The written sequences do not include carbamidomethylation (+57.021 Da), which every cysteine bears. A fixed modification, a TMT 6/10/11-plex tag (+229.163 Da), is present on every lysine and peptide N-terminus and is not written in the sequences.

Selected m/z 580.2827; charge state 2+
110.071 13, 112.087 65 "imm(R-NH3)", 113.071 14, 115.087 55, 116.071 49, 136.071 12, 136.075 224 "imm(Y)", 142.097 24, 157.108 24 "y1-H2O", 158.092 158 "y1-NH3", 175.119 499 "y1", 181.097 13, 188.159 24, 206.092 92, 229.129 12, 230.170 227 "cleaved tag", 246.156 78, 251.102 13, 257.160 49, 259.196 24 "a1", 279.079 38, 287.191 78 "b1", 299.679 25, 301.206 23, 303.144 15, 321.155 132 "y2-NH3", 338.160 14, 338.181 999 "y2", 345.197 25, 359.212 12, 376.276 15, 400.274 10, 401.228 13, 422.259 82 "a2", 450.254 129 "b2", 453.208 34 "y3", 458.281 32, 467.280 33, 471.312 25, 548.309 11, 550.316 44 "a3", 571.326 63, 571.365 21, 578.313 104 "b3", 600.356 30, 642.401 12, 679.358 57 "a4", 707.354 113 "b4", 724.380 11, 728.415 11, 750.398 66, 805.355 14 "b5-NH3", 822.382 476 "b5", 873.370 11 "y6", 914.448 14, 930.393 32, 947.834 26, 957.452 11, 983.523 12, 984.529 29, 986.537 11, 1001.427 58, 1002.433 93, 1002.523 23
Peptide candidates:
- GYQEDYR - firm
PTMs: only the fixed ones; Molecular formula: C48[13C]4H75N12[15N]O17; Mass error: +0.0 ppm; Intensity explained: 74%; Protein match: PPM-type phosphatase domain-containing protein (CHLRE_08g358616v5, A0A2K3DGC8); Residues: 497-503; Species: Chlamydomonas reinhardtii; Order taken from the database: none

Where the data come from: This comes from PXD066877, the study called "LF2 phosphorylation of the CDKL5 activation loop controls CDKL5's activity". Material from Chlamydomonas reinhardtii was analysed. Recorded for this sample: method: TMT 6-plex, Q Exactive Plus. Proteins were proteolysed with trypsin. Fragmented by HCD.